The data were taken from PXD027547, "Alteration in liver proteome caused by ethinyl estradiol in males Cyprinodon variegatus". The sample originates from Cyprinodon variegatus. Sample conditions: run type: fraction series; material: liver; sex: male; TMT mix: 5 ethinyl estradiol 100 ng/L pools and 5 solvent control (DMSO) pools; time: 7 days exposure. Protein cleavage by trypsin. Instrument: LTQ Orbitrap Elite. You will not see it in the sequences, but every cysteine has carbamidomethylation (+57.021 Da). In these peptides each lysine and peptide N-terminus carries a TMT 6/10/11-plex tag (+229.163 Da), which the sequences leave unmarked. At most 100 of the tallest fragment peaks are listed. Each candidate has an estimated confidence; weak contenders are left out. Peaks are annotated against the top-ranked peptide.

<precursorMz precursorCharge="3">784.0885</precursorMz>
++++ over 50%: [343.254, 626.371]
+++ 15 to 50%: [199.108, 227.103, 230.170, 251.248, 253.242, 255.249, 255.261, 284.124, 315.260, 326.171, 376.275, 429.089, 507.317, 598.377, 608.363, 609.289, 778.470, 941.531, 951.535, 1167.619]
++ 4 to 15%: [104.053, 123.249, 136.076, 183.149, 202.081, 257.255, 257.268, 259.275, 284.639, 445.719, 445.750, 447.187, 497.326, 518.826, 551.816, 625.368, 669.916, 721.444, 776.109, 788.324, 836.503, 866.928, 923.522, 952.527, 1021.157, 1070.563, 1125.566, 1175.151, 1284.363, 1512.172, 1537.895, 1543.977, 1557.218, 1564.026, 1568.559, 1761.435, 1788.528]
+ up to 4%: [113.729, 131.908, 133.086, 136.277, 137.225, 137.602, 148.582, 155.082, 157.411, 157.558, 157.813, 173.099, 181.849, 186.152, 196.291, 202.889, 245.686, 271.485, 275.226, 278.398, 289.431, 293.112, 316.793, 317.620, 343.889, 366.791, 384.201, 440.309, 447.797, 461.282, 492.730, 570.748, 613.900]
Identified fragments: imm. M 104.053, imm. Y 136.076, intact tag 230.170, int(PGE) 284.124, a(1) 315.260, int(PLD) 326.171, b(1) 343.254, y(1) 376.275, b(2) 440.309, int(PEYG) 447.187, b(3) 497.326, y(2) 507.317, a(4) 598.377, y(3) 608.363, int(PGEPLD) 609.289, b(4) 626.371, y(4) 721.444, y(5) 778.470, b(6) 836.503, y(6)-H2O 923.522, y(6) 941.531, b(7) 951.535, y(7) 1070.563, y(8) 1167.619
What it could be:
1. LPGEPLDMTPEYGLTMK | 99%
Modifications: only the fixed ones; Calculated mass: 2349.2366 Da; Error: +3.0 ppm; Intensity explained: 53%; Backbone bonds with an ion: 14 of 16; Protein: Cytochrome P450 1A (A0A3Q2CQH2); Residues: 489-505; Taxon: Cyprinodon variegatus; Residues the ladder does not order: P5-L6, M8-T9